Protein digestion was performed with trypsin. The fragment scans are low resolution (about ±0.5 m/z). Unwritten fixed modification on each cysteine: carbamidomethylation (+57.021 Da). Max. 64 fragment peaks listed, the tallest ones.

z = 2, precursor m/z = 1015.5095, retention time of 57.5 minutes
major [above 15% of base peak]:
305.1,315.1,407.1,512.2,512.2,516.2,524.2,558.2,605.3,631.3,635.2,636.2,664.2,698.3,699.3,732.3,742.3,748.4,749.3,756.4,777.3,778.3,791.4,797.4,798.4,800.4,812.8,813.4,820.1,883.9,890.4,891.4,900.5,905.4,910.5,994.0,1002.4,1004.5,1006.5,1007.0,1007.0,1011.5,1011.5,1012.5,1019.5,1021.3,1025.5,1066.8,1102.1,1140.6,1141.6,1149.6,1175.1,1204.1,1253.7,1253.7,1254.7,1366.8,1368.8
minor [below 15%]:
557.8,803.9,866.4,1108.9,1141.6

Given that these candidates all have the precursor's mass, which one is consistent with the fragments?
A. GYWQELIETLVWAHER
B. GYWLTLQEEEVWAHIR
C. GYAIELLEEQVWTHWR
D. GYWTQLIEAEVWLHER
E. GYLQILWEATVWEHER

Option: A; peptide: GYWQELIETLVWAHER. b and y ion matches: 16 for A, 4 for B, 6 for C, 6 for D and 2 for E.

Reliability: 0.99
Identified fragments: 407.1 (b3); 512.2 (y4); 636.2 (a5); 664.2 (b5); 698.3 (y5); 748.4 (y12++); 777.3 (b6); 778.3 (b6 isotope); 797.4 (y6); 798.4 (y6 isotope); 890.4 (b7); 891.4 (b7 isotope); 905.4 (y14++); 910.5 (y7); 1002.4 (b8-NH3); 1006.5 (precursor-H2O++); 1011.5 (y8); 1019.5 (b8); 1140.6 (y9); 1141.6 (y9 isotope); 1253.7 (y10); 1366.8 (y11)